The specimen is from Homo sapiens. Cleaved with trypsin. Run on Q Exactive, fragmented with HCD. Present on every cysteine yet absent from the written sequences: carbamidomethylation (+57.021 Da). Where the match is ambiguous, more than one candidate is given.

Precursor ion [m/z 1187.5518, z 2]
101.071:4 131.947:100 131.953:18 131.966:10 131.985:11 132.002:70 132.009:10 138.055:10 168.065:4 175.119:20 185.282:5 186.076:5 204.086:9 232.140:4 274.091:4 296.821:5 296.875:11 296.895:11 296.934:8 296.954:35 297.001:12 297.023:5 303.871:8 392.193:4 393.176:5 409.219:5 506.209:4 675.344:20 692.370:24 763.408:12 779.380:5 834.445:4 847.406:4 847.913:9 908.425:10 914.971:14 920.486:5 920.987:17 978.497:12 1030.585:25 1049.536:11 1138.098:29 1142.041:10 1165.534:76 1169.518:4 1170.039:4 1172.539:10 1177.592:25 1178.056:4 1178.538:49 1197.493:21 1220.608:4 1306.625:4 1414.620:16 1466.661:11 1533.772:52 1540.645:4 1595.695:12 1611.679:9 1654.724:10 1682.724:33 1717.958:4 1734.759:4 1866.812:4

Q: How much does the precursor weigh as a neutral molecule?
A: 2373.089 Da [(m/z − 1.00728) × 2].

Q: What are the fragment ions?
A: [(101.071, "imm(Q)"), (175.119, "y1"), (392.193, "y3-NH3"), (393.176, "b3"), (409.219, "y3"), (675.344, "y6-NH3"), (692.370, "y6"), (763.408, "y7"), (779.380, "b6"), (834.445, "y8"), (908.425, "b7"), (978.497, "y10"), (1049.536, "y11"), (1177.592, "y12"), (1178.538, "p-H2O^2"), (1197.493, "b9"), (1306.625, "y13"), (1466.661, "y14"), (1540.645, "b13"), (1595.695, "y15"), (1611.679, "b14"), (1654.724, "a15"), (1682.724, "b15"), (1734.759, "y16-NH3"), (1866.812, "b17")]

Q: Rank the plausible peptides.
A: TYQVMRECEQAGSAAPSVFSR
Assignment confidence: 99%

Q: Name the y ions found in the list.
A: y1, y3, y6, y7, y8, y10, y11, y12, y13, y14 and y15.